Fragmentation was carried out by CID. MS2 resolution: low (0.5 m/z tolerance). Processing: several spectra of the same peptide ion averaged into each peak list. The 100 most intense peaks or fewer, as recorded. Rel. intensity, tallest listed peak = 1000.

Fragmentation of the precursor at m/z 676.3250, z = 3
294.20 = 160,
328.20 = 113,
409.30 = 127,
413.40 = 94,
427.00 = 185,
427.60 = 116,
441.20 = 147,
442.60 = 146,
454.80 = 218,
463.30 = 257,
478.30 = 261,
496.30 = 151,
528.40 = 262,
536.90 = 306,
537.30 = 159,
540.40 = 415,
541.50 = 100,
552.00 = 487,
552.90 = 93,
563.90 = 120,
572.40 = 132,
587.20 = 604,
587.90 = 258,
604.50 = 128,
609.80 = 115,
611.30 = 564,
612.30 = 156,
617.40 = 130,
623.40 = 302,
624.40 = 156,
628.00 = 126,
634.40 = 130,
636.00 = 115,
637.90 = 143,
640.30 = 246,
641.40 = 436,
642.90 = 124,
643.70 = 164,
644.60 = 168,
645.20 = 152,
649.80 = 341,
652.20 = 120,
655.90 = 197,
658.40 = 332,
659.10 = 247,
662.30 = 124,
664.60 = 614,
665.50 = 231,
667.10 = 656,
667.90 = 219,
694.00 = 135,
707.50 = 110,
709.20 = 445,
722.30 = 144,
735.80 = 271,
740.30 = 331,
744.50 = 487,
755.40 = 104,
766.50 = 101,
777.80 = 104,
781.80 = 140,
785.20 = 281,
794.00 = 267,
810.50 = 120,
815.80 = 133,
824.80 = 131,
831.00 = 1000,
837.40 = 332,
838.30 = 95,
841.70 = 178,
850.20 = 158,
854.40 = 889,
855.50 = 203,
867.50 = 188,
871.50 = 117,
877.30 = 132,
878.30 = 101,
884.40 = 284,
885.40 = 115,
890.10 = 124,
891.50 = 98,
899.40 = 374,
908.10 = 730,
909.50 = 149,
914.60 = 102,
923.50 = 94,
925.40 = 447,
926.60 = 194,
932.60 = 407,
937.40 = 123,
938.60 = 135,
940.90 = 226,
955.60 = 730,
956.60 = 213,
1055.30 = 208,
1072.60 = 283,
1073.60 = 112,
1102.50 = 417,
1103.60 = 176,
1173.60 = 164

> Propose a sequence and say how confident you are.
VLDIVTNEAFANEDSDFK
Match confidence: confident

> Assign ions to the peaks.
294.20 (y2), 409.30 (y3), 496.30 (y4), 611.30 (y5), 740.30 (y6), 854.40 (y7), 925.40 (y8), 536.90 (y9(2+)), 572.40 (y10(2+)), 694.00 (y12(2+)), 744.50 (y13(2+)), 794.00 (y14(2+)), 908.10 (y16(2+)), 328.20 (b3), 441.20 (b4), 540.40 (b5), 641.40 (b6), 755.40 (b7), 884.40 (b8), 955.60 (b9), 1102.50 (b10), 552.00 (b10(2+)), 1173.60 (b11), 587.20 (b11(2+)), 644.60 (b12(2+)), 709.20 (b13(2+)), 766.50 (b14(2+)), 722.30 (y6-18), 623.40 (b6-18), 478.30 (b9(2+) or y4-18), 867.50 (b8-17 or b16(2+)), 541.50 (b5+i), 612.30 (y5+i), 624.40 (b6-18+i), 855.50 (y7+i), 885.40 (b8+i), 926.60 (y8+i), 956.60 (b9+i), 1103.60 (b10+i)

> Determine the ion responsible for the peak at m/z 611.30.
Peak m/z 611.30 -> y5: the last 5 residues (DSDFK), charge 1+.

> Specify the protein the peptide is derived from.
UDP-glucose:glycoprotein glucosyltransferase (gpt1, Q09140), residues 381 to 398.

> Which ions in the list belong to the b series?
b3, b4, b5, b6, b7, b8, b9, b10, b11, b12, b13 and b14.

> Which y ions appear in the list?
y2, y3, y4, y5, y6, y7, y8, y9, y10, y12, y13, y14 and y16.